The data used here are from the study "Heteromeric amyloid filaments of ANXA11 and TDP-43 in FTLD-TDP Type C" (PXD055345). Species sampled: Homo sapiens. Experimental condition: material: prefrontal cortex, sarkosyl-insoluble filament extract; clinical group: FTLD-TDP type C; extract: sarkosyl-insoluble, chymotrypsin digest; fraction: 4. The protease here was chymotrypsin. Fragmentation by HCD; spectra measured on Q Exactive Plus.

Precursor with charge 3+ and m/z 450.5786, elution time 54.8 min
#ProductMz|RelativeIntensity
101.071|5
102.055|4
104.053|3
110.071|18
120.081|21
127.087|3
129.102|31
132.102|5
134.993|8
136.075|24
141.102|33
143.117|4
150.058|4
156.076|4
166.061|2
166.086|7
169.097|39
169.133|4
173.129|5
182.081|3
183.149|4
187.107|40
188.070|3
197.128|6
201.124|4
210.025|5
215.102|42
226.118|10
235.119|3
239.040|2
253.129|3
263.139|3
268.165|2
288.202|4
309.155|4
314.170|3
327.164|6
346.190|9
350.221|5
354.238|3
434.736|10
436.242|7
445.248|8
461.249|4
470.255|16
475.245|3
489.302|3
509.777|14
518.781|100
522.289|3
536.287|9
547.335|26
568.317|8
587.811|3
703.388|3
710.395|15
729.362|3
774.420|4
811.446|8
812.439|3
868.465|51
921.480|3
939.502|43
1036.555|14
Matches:
1. VDVPAGTYPRKF, 0.99
Calculated monoisotopic mass: 1348.7139 Da
Intensity explained: 74%
Cleavages seen: 8 of 11
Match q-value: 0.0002
Protein: Rho GTPase-activating protein 5 (ARHGAP5, Q13017)
Location: 730-741
Taxon: Homo sapiens
Peak identities: 120.081 [immonium F] | 136.075 [immonium Y] | 141.102 [int PA-CO] | 166.086 [y1] | 169.097 [int PA] | 169.133 [int VP-CO] | 187.107 [a2] | 197.128 [int VP] | 215.102 [b2] | 226.118 [int PAG] | 268.165 [int VPA] | 314.170 [b3] | 327.164 [int PAGT] | 346.190 [y9+++] | 434.736 [y7++] | 461.249 [y8-H2O++] | 470.255 [y8++] | 509.777 [y9-H2O++] | 518.781 [y9++] | 547.335 [y4] | 568.317 [y10++] | 710.395 [y5] | 811.446 [y6] | 868.465 [y7] | 939.502 [y8] | 1036.555 [y9]